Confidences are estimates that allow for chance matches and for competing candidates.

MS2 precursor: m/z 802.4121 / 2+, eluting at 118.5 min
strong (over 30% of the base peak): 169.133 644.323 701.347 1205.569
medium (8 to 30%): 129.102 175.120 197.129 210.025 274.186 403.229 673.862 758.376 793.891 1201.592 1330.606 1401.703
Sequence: AGEAGRGFAVVADEVR (confidence 0.90)
Chemical formula: C68H110N22O23; Precursor mass error: -1.1 ppm; Intensity explained: 28%; Stretches of unproven order: A1-E3, A4-D13
Fragment matches: y1 at 175.120, y2 at 274.186, y3 at 403.229, y13(2+) at 673.862, y15-NH3(2+) at 758.376, p-NH3(2+) at 793.891, b13 at 1201.592

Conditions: Material from Pseudomonas putida KT2440 was analysed. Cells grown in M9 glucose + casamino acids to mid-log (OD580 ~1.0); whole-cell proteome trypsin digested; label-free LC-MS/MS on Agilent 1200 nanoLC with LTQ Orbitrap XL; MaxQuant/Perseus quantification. Conditions of this sample: strain: PaW85 (KT2440 isogenic); material: whole cells; genotype: wild type; medium: M9 glucose + casamino acids; time: mid-log phase. The protease used was trypsin. Instrument for these spectra: LTQ Orbitrap XL.